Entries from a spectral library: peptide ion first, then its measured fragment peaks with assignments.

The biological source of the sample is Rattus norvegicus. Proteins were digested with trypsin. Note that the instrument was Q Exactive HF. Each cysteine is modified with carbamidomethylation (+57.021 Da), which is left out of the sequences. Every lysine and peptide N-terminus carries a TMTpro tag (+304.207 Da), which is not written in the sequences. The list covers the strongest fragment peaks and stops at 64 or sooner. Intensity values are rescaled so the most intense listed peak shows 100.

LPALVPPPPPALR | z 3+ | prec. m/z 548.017
120.081:6
136.076:2
167.118:7 = PP-CO internal
169.097:2 = PA internal
175.119:4 = y1
195.113:10 = PP internal
228.650:2 = y4 2+
230.170:2
233.180:1
282.181:3 = PAL internal
304.230:1
305.214:8 = whole tag
379.233:1 = PPAL internal
388.290:2
390.303:12 = a1
396.260:1
397.244:1
417.295:3
418.298:64 = b1
439.266:1 = y4-NH3
451.319:4
456.292:11 = y4
476.286:2 = PPPAL internal
493.313:3
494.294:1
515.351:4 = b2
533.325:2
536.319:5 = y5-NH3
553.345:44 = y5
558.393:6 = a3
573.336:2 = PPPPAL internal
585.384:2
586.388:61 = b3
590.365:3
591.343:3
633.371:7 = y6-NH3
650.398:100 = y6
671.477:12 = a4
687.419:2
698.469:3
699.472:67 = b4
705.429:4
730.424:5 = y7-NH3
747.451:92 = y7
770.545:4 = a5
798.540:21 = b5
827.477:3 = y8-NH3
844.503:93 = y8
853.500:2
943.573:1 = y9
Confidence: 0.99

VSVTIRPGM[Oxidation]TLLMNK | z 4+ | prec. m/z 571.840
110.071:4
120.081:6
169.133:6
217.137:5
230.170:6
233.180:4
305.214:16 = whole tag
320.174:4
323.225:5
388.288:12
404.283:9 = b1
451.320:45 = y1
461.304:5
473.305:6 = b2-H2O
476.279:12
486.288:16
491.315:14 = b2
548.336:10 = y2-NH3
565.363:65 = y2
590.383:10 = b3
656.369:26
672.349:6
679.378:6 = y3-NH3
691.430:7 = b4
696.403:45 = y3
714.399:12
755.384:4
755.437:7
773.448:4
809.487:18 = y4
813.468:4
902.490:6
943.588:4 = b6-NH3
960.616:16 = b6
1114.694:19 = b8
1169.733:6
1197.734:14 = b9-CH4SO
1226.736:4
1254.748:6
1261.725:37 = b9
1270.780:19
1280.764:7
1290.738:4
1290.755:5
1298.775:21 = b10-CH4SO
1318.730:5
1318.746:21
1334.778:50 = a10
1339.821:4
1344.762:30 = b10-H2O
1347.752:8
1362.773:100 = b10
1367.833:4
1383.864:29
1411.859:32 = b11-CH4SO
1428.804:4
1431.832:10
1447.862:41 = a11
1457.845:5 = b11-H2O
1475.857:73 = b11
1496.948:15
1524.942:27 = b12-CH4SO
1560.946:14 = a12
1588.941:41 = b12
Confidence: 0.98